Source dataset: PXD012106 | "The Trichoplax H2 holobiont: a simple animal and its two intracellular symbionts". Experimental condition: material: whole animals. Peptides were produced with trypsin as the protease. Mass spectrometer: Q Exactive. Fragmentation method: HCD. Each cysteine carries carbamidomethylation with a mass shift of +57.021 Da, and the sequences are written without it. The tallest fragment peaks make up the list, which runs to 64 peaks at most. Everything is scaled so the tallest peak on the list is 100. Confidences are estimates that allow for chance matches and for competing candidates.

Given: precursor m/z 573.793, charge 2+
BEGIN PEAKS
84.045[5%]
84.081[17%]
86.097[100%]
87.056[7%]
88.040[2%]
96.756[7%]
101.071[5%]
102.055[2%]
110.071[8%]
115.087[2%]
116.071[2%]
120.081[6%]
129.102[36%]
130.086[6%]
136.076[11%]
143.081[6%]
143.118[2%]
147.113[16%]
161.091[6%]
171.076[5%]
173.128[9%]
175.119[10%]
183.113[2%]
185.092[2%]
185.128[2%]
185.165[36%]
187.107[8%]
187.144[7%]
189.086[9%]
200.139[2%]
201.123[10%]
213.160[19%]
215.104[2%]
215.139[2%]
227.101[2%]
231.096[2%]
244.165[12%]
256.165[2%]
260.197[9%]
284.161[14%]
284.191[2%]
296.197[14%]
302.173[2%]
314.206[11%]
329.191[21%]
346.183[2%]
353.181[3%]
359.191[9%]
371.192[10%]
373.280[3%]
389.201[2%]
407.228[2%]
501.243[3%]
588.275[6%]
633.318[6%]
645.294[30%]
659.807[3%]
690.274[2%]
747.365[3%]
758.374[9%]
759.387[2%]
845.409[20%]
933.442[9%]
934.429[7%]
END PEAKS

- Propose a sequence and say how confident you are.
  - STISLGSGDGPR	99%

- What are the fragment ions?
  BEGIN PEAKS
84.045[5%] ?
84.081[17%] ?
86.097[100%] Imm-L/I
87.056[7%] ?
88.040[2%] Imm-D
96.756[7%] ?
101.071[5%] ?
102.055[2%] ?
110.071[8%] ?
115.087[2%] ?
116.071[2%] ?
120.081[6%] ?
129.102[36%] ?
130.086[6%] ?
136.076[11%] ?
143.081[6%] ?
143.118[2%] ?
147.113[16%] ?
161.091[6%] a2
171.076[5%] b2-H2O
173.128[9%] int(IS-CO)
175.119[10%] y1
183.113[2%] int(IS-H2O)
185.092[2%] ?
185.128[2%] ?
185.165[36%] ?
187.107[8%] ?
187.144[7%] int(TI-CO)
189.086[9%] b2
200.139[2%] ?
201.123[10%] int(IS)
213.160[19%] ?
215.104[2%] ?
215.139[2%] int(TI)
227.101[2%] ?
231.096[2%] ?
244.165[12%] ?
256.165[2%] ?
260.197[9%] ?
284.161[14%] b3-H2O
284.191[2%] ?
296.197[14%] int(ISL-H2O)
302.173[2%] b3
314.206[11%] int(ISL)
329.191[21%] y3
346.183[2%] ?
353.181[3%] ?
359.191[9%] ?
371.192[10%] b4-H2O
373.280[3%] ?
389.201[2%] b4
407.228[2%] ?
501.243[3%] y5
588.275[6%] y6
633.318[6%] ?
645.294[30%] y7
659.807[3%] ?
690.274[2%] ?
747.365[3%] ?
758.374[9%] y8
759.387[2%] ?
845.409[20%] y9
933.442[9%] ?
934.429[7%] ?
END PEAKS